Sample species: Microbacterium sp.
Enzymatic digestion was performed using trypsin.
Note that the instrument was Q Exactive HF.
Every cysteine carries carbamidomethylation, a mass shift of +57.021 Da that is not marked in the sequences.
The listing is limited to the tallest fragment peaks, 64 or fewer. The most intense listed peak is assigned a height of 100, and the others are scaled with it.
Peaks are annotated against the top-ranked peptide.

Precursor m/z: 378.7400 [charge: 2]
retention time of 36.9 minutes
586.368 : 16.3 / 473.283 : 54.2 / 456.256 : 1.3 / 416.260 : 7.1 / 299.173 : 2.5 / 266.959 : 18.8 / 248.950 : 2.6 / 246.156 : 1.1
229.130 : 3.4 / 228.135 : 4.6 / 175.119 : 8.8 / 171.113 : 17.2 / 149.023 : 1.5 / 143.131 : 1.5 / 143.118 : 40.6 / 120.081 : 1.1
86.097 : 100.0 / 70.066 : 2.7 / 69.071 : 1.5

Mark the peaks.
175.12 [y1]; 246.16 [y2]; 416.26 [y4]; 473.28 [y5]; 586.37 [y6]; 171.11 [b2]; 229.13 [y2-17]; 456.26 [y5-17]; 143.12 [a2]; 228.14 [IGG internal]; 299.17 [GGLA internal]; 86.10 [immonium L/I]

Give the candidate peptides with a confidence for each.
GLIGGLAR (good); alternatively VALGAVAR (speculative)
Another sequence also explains some of the peaks.